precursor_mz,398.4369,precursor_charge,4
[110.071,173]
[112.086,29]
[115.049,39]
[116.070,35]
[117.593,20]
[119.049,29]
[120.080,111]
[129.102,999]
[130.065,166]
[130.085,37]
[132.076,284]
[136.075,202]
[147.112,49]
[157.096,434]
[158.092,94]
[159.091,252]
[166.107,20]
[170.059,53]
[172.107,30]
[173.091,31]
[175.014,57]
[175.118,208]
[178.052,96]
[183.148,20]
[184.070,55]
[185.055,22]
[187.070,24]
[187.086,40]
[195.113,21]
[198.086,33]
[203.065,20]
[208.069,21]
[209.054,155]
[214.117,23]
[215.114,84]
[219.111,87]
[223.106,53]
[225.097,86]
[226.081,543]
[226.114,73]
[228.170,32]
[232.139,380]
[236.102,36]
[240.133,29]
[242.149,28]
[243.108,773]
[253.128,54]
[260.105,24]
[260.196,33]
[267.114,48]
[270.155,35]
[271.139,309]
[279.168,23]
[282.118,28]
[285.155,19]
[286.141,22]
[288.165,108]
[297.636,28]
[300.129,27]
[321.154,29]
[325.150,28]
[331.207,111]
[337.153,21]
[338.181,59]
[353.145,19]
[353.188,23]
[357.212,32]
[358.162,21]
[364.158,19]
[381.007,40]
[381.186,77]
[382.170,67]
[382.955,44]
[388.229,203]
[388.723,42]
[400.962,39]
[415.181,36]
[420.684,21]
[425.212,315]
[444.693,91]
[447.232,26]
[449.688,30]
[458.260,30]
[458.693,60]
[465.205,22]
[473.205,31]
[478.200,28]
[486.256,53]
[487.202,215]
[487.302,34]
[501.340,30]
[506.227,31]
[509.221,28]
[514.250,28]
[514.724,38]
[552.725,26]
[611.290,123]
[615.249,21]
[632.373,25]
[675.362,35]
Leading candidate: DDKFADSHGMVGVGR
Assignment confidence: 0.99
Modifications: none
Calculated monoisotopic mass: 1589.7256 Da
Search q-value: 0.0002
Protein match: YncE family protein (NITMOv2_4499, A0A0K2GIT7)
Residues: 282-296
Taxon: Nitrospira moscoviensis
Neutral mass: 1589.718 Da
Ions assigned: y1 175.12, y2 232.14, y3 331.21, y3++ 166.11, y4 388.23, y5 487.30, y7 675.36, y7++ 338.18, b4 506.23, b8++ 458.69, b9++ 487.20, b10++ 552.73, y1-NH3 158.09, y2-NH3 215.11, b8-H2O++ 449.69, b9-H2O++ 478.20, a2 203.07, int(GVG) 214.12, int(SHG) 282.12, immonium H 110.07, immonium R-NH3 112.09, immonium F 120.08

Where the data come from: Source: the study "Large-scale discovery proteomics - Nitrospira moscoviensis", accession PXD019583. Organism of origin: Nitrospira moscoviensis. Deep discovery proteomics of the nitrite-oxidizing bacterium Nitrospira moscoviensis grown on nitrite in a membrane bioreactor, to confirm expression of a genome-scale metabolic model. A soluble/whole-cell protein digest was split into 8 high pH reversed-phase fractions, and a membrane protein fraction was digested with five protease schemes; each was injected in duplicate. Recorded for this sample: run type: fraction series; strain: M-1; genome: NZ_CP011801.1; material: cells; medium: NOB mineral salts medium with nitrite; setting: membrane bioreactor, steady state; extract: soluble protein fraction, high pH reversed-phase fractionated; fraction: high pH fraction 3. The digest was prepared with trypsin. Instrument: Q Exactive.